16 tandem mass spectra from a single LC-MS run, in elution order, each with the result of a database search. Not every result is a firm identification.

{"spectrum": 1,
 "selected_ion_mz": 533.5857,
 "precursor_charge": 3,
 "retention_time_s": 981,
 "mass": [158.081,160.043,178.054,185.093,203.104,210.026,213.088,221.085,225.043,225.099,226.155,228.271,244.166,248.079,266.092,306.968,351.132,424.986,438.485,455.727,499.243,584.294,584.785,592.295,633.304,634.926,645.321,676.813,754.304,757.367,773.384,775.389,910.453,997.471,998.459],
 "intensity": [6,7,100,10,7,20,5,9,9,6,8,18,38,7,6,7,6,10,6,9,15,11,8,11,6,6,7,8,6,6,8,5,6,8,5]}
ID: ETSNGISHQESGQPK
Chance of being right: 90%
What each peak is: {"a2": 203.104, "b2-18": 213.088, "y2-18": 226.155, "y2": 244.166, "y8^2": 455.727, "y9^2": 499.243, "y11^2": 584.294, "y6": 645.321, "y7": 773.384, "y8": 910.453, "y9": 997.471}

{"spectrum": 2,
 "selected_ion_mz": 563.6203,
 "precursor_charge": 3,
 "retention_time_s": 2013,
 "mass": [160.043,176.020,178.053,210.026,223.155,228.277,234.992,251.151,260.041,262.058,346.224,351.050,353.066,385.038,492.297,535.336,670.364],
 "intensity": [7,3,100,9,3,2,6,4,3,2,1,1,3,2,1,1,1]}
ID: RQAVTNSSNTFYATK picked at isotope +1
Chance of being right: 40%
What each peak is: {"b6": 670.364}

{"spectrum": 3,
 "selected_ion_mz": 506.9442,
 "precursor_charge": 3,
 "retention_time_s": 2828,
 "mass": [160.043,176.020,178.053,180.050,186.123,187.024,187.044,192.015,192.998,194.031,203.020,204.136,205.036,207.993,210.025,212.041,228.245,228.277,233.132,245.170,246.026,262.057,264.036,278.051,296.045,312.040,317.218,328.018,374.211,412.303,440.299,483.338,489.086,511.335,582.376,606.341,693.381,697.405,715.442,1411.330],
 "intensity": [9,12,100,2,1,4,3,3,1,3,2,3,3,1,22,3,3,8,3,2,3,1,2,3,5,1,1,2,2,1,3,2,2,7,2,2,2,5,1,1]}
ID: RGILAADESTSTIGK
Chance of being right: 90%
What each peak is: {"y2-18": 186.123, "y2": 204.136, "y3": 317.218, "a4": 412.303, "b4": 440.299, "b5": 511.335, "b6": 582.376, "y6": 606.341, "y7": 693.381, "b7": 697.405}

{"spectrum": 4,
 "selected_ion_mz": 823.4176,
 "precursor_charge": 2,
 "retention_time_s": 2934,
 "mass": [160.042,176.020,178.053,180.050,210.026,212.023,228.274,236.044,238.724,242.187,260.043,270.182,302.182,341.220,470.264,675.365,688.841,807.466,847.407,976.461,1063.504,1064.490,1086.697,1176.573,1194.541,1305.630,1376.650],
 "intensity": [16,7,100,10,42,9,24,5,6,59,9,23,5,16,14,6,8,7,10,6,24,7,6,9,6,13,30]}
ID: [Carbamidomethyl]-VIAEISEGDKADVDK
Chance of being right: 65%
What each peak is: {"a2": 242.187, "b2": 270.182, "b3": 341.220, "b4": 470.264, "y6": 675.365, "y13^2": 688.841, "y8": 847.407, "y9": 976.461, "y10": 1063.504, "y11": 1176.573, "y12": 1305.630, "y13": 1376.650}

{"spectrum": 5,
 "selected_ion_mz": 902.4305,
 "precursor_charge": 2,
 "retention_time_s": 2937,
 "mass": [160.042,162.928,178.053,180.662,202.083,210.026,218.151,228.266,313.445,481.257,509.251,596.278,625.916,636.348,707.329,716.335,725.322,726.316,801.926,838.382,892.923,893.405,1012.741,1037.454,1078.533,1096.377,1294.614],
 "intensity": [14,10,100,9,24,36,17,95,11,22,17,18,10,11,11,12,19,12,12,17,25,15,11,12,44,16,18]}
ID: SNLGHSEPASGFC[Carbamidomethyl]QIAK picked at isotope +1
Chance of being right: 99%
What each peak is: {"b2": 202.083, "y2": 218.151, "b5": 509.251, "b6": 596.278, "y13-18^2": 707.329, "y13^2": 716.335, "b7": 725.322, "prec-18^2": 892.923, "b9": 893.405, "b11": 1037.454, "y10": 1078.533, "y12": 1294.614}

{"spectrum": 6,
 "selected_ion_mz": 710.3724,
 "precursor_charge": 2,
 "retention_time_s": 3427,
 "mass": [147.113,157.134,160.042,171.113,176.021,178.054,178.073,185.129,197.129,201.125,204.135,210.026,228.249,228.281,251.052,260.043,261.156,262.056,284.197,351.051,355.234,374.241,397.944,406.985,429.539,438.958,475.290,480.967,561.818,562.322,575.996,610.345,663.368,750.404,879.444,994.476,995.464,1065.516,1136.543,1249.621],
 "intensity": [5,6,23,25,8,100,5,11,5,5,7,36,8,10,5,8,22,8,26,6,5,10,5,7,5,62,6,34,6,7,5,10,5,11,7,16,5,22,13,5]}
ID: not identified

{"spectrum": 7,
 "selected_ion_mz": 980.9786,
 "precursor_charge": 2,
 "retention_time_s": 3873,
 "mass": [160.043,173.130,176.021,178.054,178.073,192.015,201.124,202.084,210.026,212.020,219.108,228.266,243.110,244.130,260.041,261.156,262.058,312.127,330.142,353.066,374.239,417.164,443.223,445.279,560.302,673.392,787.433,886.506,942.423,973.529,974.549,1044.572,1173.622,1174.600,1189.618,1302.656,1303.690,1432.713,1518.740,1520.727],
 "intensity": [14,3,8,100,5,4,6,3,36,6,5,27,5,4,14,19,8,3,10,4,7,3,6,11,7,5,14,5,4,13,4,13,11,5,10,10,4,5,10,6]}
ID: LSGGQSEEEASVNLDAINK
Chance of being right: 99%
What each peak is: {"a2": 173.130, "b2": 201.124, "int. SGG": 202.084, "int. GGQ": 243.110, "y2-17": 244.130, "y2": 261.156, "int. SGGQ": 330.142, "y3": 374.239, "int. EEAS": 417.164, "b5": 443.223, "y4": 445.279, "y5": 560.302, "y6": 673.392, "y7": 787.433, "y8": 886.506, "y9": 973.529, "y10": 1044.572, "y11": 1173.622, "y12": 1302.656, "y14": 1518.740}

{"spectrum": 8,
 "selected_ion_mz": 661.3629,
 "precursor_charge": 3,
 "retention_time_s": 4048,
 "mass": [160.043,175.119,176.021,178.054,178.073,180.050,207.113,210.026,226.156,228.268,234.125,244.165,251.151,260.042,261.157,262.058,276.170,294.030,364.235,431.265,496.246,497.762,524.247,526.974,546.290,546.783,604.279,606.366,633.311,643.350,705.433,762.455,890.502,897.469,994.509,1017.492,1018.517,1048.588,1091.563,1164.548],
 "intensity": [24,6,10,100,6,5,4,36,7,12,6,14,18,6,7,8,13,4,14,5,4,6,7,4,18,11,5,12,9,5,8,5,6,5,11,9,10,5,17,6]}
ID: LHIIEVGQPPTGNHPFPK picked at isotope +1
Chance of being right: 99%
What each peak is: {"y2-18": 226.156, "y2": 244.165, "b2": 251.151, "b3": 364.235, "y9^2": 497.762, "y10^2": 546.290, "b5": 606.366, "b6": 705.433, "b7": 762.455, "b8": 890.502, "y8": 897.469, "y9": 994.509, "y10": 1091.563}

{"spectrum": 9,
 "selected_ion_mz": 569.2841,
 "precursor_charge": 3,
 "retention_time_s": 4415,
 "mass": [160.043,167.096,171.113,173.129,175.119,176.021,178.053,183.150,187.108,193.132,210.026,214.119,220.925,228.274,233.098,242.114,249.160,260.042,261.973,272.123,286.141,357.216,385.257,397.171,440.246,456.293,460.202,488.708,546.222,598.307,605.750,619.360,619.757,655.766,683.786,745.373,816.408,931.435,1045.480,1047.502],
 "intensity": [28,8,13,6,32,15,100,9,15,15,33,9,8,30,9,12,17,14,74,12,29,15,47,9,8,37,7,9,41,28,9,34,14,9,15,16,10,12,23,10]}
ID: LGDVYINDAFGTAH[Carbamidomethyl]R
Chance of being right: 70%
What each peak is: {"b2": 171.113, "y1": 175.119, "b3": 286.141, "y5": 598.307, "y6": 745.373, "y7": 816.408, "y8": 931.435, "y9": 1045.480}

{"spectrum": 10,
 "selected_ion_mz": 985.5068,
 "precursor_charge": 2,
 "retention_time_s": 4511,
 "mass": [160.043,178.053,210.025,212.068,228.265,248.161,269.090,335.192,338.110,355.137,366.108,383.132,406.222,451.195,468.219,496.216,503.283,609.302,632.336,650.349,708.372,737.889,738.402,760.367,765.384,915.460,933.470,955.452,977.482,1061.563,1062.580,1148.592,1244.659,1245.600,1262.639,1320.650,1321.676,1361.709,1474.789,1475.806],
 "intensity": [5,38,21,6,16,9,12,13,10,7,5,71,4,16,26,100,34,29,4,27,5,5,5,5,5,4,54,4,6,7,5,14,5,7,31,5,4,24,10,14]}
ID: N[Ammonia-loss]NGNILVNSKPADFPASTK
Chance of being right: 35%
Runners-up: NN[Ammonia-loss]GNILVNSKPADFPASTK 35%; NNGN[Ammonia-loss]ILVNSKPADFPASTK 5%
What each peak is (top candidate): {"b2": 212.068, "y2": 248.161, "b3": 269.090, "y3": 335.192, "a4": 355.137, "b4-17": 366.108, "b4": 383.132, "y4": 406.222, "a5": 468.219, "b5": 496.216, "y5": 503.283, "b6": 609.302, "y6-18": 632.336, "y6": 650.349, "b7": 708.372, "y14^2": 737.889, "y7": 765.384, "y9-18": 915.460, "y9": 933.470, "y10": 1061.563, "y11": 1148.592, "y12-17": 1245.600, "y12": 1262.639, "b13": 1320.650, "y13": 1361.709, "y14": 1474.789}

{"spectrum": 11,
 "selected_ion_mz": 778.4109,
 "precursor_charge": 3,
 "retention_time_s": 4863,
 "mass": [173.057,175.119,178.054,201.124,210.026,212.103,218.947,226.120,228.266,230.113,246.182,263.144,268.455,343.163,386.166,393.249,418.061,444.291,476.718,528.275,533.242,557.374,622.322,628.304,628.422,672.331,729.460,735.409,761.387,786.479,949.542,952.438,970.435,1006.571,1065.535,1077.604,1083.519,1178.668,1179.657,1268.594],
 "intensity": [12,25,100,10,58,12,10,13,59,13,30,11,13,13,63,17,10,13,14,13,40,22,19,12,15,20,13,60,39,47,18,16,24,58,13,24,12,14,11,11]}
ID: VLTHC[Carbamidomethyl]NTGSLATAGYGTALGVIR picked at isotope +1
Chance of being right: 99%
What each peak is: {"y1": 175.119, "int. TAG-18": 212.103, "int. TAG": 230.113, "y4": 444.291, "b9-18^2": 476.718, "y5": 557.374, "b12^2": 628.304, "y7": 729.460, "y8": 786.479, "y9": 949.542, "b9-18": 952.438, "b9": 970.435, "y10": 1006.571, "y11": 1077.604, "b10": 1083.519}

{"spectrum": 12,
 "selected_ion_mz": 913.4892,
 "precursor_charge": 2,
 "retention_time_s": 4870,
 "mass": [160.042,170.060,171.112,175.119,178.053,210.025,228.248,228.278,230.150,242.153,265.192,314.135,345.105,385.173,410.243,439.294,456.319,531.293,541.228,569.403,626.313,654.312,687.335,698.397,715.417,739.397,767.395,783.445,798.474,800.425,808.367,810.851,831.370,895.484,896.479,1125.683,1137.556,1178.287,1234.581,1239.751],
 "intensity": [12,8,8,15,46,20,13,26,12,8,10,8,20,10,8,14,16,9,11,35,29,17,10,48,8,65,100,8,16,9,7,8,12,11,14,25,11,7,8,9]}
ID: PTDATTNPSLILAAANQK
Chance of being right: 60%
What each peak is: {"a2": 171.112, "b3": 314.135, "b4": 385.173, "y5": 531.293, "y7-17": 698.397, "y7": 715.417, "y11": 1125.683}

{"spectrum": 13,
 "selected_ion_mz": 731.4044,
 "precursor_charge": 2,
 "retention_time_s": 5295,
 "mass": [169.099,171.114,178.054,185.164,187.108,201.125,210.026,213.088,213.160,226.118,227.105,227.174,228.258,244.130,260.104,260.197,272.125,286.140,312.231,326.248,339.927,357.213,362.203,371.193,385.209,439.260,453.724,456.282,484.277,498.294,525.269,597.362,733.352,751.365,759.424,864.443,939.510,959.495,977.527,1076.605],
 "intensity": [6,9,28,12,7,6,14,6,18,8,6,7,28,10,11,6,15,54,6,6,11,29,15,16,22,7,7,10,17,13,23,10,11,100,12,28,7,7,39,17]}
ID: IGDVVLLPEYGGTK picked at isotope +1
Chance of being right: 99%
What each peak is: {"b2": 171.114, "int. VL-28": 185.164, "int. VL": 213.160, "int. PE": 227.105, "int. LL": 227.174, "int. GDV": 272.125, "b3": 286.140, "int. VVL": 312.231, "a4": 357.213, "y4": 362.203, "int. GDVV": 371.193, "b4": 385.209, "a5": 456.282, "b5": 484.277, "y5": 525.269, "b6": 597.362, "y7-18": 733.352, "y7": 751.365, "y8": 864.443, "y9": 977.527, "y10": 1076.605}

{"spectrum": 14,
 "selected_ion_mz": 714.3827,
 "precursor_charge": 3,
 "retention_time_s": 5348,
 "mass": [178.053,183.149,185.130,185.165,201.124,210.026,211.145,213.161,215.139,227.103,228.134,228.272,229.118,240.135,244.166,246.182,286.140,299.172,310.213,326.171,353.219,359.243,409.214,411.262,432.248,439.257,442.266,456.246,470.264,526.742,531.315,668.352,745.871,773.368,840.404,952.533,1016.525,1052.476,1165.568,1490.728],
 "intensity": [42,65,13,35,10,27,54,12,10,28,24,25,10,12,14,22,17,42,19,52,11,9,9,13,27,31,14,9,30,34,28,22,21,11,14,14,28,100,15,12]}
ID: IVPIVEPEVIPDGDH[Carbamidomethyl]DLAR
Chance of being right: 35%
Runners-up: IVPIVEPEVIPDGDHD[Carbamidomethyl]LAR 5%
What each peak is (top candidate): {"a2": 185.165, "b2": 213.161, "b3": 310.213, "y5-17^2": 326.171, "y3": 359.243, "int. PIVE": 439.257, "y9^2": 526.742, "y5": 668.352, "y13^2": 745.871, "y7": 840.404, "y9": 1052.476, "y10": 1165.568, "y13": 1490.728}

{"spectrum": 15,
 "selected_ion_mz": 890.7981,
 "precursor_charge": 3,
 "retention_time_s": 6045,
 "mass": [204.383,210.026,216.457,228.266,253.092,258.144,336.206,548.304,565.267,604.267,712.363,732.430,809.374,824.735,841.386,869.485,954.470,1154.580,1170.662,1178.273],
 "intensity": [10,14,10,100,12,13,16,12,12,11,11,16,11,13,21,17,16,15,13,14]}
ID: VVHDNFEIVEGLM[Oxidation]TTVHAITATQK picked at isotope +1
Chance of being right: 90%
What each peak is: {"y2-17": 258.144, "b3": 336.206, "y5": 548.304, "b5": 565.267, "y7": 732.430, "b7": 841.386, "y8": 869.485, "b8": 954.470, "y11": 1170.662}

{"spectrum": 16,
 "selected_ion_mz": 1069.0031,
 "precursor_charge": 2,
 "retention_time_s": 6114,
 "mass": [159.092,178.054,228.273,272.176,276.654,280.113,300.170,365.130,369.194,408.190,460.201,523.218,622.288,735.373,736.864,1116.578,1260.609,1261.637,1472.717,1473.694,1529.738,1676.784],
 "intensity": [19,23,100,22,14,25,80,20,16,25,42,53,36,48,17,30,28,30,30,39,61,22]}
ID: IWC[Carbamidomethyl]FGPDGSGPNILVDC[Carbamidomethyl]TK picked at isotope +1
Chance of being right: 99%
What each peak is: {"imm(W)": 159.092, "a2": 272.176, "b2": 300.170, "int. C[Carbamidomethyl]FG": 365.130, "y3": 408.190, "b3": 460.201, "y4": 523.218, "y5": 622.288, "y6": 735.373, "y14^2": 736.864, "y10": 1116.578, "y12": 1260.609, "y14": 1472.717, "y15": 1529.738, "y16": 1676.784}

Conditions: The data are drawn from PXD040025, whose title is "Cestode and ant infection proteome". organism=Temnothorax nylanderi. The study asks how the cestode Anomotaenia brevis changes its ant intermediate host Temnothorax nylanderi, which lives longer and changes behaviour and colour when infected. Haemolymph proteomes of infected ants and uninfected ants were compared to find parasite-secreted proteins and shifts in host proteins. The sample was digested using trypsin. Note that the data were acquired on Q Exactive HF with HCD fragmentation.